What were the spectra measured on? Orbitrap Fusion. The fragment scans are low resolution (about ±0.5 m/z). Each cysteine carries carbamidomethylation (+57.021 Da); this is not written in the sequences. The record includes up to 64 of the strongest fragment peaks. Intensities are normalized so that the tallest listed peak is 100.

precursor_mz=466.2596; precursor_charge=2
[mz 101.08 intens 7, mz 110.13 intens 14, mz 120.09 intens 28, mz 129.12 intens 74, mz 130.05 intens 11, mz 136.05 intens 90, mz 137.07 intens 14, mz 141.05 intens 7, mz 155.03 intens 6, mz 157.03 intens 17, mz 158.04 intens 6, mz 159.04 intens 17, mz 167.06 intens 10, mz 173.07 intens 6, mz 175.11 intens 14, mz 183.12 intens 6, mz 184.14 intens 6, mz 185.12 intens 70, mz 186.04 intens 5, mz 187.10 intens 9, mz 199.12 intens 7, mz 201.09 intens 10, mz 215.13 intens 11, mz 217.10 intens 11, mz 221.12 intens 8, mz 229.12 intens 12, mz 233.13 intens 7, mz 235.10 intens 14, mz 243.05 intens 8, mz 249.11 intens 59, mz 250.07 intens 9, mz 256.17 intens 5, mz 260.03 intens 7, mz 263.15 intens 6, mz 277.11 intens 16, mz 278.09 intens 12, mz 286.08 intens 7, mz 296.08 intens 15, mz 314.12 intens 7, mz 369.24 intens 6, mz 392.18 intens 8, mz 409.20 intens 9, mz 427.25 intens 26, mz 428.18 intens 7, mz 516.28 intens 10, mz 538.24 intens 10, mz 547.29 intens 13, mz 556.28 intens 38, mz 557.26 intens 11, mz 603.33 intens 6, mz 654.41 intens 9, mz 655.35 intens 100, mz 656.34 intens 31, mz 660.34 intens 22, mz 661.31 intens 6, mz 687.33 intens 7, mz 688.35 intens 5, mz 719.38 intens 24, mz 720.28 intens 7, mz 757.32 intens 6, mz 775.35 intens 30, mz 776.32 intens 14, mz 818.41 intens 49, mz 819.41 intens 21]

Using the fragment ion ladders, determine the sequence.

In neutral form, the 2+ precursor at m/z 466.2596 has a mass of 930.505 Da.

y ladder, read from the C-terminal end, beginning with water plus a proton (19.018):
y(n) 185.12: +166.10 = residues left unassigned
y(n) 314.12: +129.00 = E
y(n) 427.25: +113.13 = L/I
y(n) 556.28: +129.03 = E
y(n) 655.35: +99.07 = V
y(n) 818.41: +163.06 = Y
Gap from the last y ion to MH+: 113.10 = L/I

So far the sequence reads LYVELE[166.10], with masses in place of the unread parts. Leu and Ile weigh the same, so both are written L.

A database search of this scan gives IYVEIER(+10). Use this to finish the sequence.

R(+10) weighs 166.109, for the gap of 166.10.
Whole peptide: calculated 930.505 Da, measured 930.505.

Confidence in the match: 0.99
Peaks accounted for:
655.35: y5
136.05: Y immonium
185.12: y1
249.11: a2
818.41: y6
556.28: y4
656.34: y5 13C
427.25: y3
719.38: a6
819.41: y6 13C
277.11: b2
557.26: y4 13C
167.06: y1-H2O
538.24: y4-H2O
409.20: y3-H2O
314.12: y2
428.18: y3 13C